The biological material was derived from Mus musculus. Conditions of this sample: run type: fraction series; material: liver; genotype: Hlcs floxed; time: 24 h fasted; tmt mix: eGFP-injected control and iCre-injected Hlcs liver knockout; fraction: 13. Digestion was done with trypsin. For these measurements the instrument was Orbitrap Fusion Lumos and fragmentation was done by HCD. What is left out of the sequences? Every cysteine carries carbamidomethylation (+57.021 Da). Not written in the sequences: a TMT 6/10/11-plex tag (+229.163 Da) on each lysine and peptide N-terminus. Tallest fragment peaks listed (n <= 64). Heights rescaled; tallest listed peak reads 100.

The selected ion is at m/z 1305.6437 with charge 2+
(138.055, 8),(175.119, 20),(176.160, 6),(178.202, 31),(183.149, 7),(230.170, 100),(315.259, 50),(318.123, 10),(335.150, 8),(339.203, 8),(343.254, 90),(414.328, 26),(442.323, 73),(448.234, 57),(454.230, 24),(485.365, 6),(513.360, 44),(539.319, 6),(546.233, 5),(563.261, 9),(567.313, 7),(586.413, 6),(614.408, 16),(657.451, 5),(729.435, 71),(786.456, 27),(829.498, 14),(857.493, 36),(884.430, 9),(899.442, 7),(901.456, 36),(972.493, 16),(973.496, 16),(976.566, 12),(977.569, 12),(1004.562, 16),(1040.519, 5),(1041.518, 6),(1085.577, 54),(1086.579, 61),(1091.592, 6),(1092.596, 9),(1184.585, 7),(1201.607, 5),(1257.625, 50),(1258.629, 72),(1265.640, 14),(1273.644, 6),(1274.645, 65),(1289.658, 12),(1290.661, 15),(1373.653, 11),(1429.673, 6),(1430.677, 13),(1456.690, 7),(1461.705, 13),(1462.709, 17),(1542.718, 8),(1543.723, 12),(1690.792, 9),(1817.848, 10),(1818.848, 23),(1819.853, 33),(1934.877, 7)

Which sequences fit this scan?
LVATDGAFSM[Oxidation]DGDIAPLQDICR [0.99]

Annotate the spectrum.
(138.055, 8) [?],(175.119, 20) [y1+],(176.160, 6) [?],(178.202, 31) [?],(183.149, 7) [?],(230.170, 100) [whole tag],(315.259, 50) [a1+],(318.123, 10) [y2-NH3+],(335.150, 8) [y2+],(339.203, 8) [int. PLQ],(343.254, 90) [b1+],(414.328, 26) [a2+],(442.323, 73) [b2+],(448.234, 57) [y3+],(454.230, 24) [int. PLQD],(485.365, 6) [a3+],(513.360, 44) [b3+],(539.319, 6) [?],(546.233, 5) [y4-NH3+],(563.261, 9) [y4+],(567.313, 7) [int. PLQDI],(586.413, 6) [a4+],(614.408, 16) [b4+],(657.451, 5) [?],(729.435, 71) [b5+],(786.456, 27) [b6+],(829.498, 14) [a7+],(857.493, 36) [b7+],(884.430, 9) [y7-NH3+],(899.442, 7) [?],(901.456, 36) [y7+],(972.493, 16) [y8+],(973.496, 16) [y8+ 13C],(976.566, 12) [a8+],(977.569, 12) [a8+ 13C],(1004.562, 16) [b8+],(1040.519, 5) [?],(1041.518, 6) [?],(1085.577, 54) [y9+],(1086.579, 61) [y9+ 13C],(1091.592, 6) [b9+],(1092.596, 9) [?],(1184.585, 7) [?],(1201.607, 5) [?],(1257.625, 50) [y11+],(1258.629, 72) [y11+ 13C],(1265.640, 14) [?],(1273.644, 6) [parent-CH4SO++],(1274.645, 65) [?],(1289.658, 12) [b11-CH4SO+],(1290.661, 15) [b11-CH4SO+ 13C],(1373.653, 11) [?],(1429.673, 6) [?],(1430.677, 13) [?],(1456.690, 7) [?],(1461.705, 13) [b13-CH4SO+],(1462.709, 17) [b13-CH4SO+ 13C],(1542.718, 8) [y14-CH4SO+],(1543.723, 12) [y14-CH4SO+ 13C],(1690.792, 9) [?],(1817.848, 10) [y17-CH4SO+],(1818.848, 23) [?],(1819.853, 33) [?],(1934.877, 7) [?]

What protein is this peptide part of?
2-amino-3-ketobutyrate coenzyme A ligase, mitochondrial (Gcat, O88986), residues 195 to 216.